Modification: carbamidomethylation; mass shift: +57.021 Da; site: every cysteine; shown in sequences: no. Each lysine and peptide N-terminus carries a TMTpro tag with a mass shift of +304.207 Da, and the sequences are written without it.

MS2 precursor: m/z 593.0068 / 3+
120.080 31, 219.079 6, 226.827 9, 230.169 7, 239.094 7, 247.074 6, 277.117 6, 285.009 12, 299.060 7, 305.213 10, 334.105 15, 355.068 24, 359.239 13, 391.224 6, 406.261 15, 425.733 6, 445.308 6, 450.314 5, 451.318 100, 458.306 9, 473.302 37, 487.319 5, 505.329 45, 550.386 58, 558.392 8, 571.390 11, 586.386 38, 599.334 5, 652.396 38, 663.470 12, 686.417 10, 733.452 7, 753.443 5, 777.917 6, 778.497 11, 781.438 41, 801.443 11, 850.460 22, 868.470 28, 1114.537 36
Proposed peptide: TVFESMDLVK, almost certain, 99%
PTMs: only the fixed ones; Formula: C68[13C]14H135N13[15N]4O23S; Monoisotopic mass: 1775.9989 Da; Mass error: -0.2 ppm; Share of listed intensity explained: 67%; Cleavages seen: 9 of 9; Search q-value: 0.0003; Protein match: Uncharacterized protein (Bd0794, Q6MPQ3); Stretches of unproven order: none
Matched peaks:
y1+ 451.32
y2+ 550.39
b2+ 505.33
b4+ 781.44
b3+ 652.40
b7+ 1114.54
imm(F) 120.08
b5+ 868.47
b5-H2O+ 850.46
internal-SMD 334.11
b1+ 406.26
y3+ 663.47
y4+ 778.50
cleaved tag 305.21
internal-MD 247.07
internal-FE 277.12
internal-SM 219.08
b2-H2O+ 487.32
a4+ 753.44

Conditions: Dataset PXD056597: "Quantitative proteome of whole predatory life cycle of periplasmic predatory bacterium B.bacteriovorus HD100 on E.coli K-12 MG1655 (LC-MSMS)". Origin (species): Bdellovibrio bacteriovorus HD100. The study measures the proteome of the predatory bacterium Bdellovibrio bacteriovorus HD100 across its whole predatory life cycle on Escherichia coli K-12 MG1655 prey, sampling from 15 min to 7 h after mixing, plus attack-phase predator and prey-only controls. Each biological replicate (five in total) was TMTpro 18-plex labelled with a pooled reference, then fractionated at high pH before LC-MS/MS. Recorded for this sample: strain: HD100 and K-12 MG1655; material: cell pellet; genotype: wild type; medium: Ca/HEPES buffer. The digest was prepared with trypsin. The experiment used Orbitrap Fusion Lumos as its mass spectrometer.